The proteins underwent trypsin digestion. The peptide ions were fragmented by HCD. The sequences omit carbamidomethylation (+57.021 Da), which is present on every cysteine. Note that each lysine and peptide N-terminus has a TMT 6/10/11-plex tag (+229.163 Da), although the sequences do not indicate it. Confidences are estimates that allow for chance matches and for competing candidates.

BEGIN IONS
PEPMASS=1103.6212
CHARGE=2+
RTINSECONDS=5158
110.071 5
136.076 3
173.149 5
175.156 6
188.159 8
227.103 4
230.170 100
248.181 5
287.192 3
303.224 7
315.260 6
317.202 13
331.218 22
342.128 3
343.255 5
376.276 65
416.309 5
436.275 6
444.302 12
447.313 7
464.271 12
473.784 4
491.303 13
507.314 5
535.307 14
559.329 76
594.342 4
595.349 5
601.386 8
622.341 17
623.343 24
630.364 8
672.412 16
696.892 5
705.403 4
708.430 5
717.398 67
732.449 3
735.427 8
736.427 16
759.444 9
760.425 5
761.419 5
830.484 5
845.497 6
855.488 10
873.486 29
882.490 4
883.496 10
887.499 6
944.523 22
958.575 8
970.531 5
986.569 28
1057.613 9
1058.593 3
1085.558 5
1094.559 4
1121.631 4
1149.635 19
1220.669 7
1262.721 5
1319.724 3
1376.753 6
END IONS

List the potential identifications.
TIDISNLYIGGLPEDK (confidence 99%)

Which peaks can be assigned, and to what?
y1 (376.276), y2 (491.303), y4 (717.398), y5 (830.484), y6 (887.499), y7 (944.523), y8 (1057.613), y9 (1220.669), b1 (331.218), b2 (444.302), b3 (559.329), b4 (672.412), b5 (759.444), b6 (873.486), b7 (986.569), b8 (1149.635), b9 (1262.721), b11 (1376.753), a1 (303.224), a2 (416.309), a6 (845.497), a7 (958.575), internal-PE (227.103), internal-PED (342.128), Y immonium (136.076), intact tag (230.170)

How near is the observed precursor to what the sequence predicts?
Theory gives m/z 1103.6222; the error is then -0.9 ppm.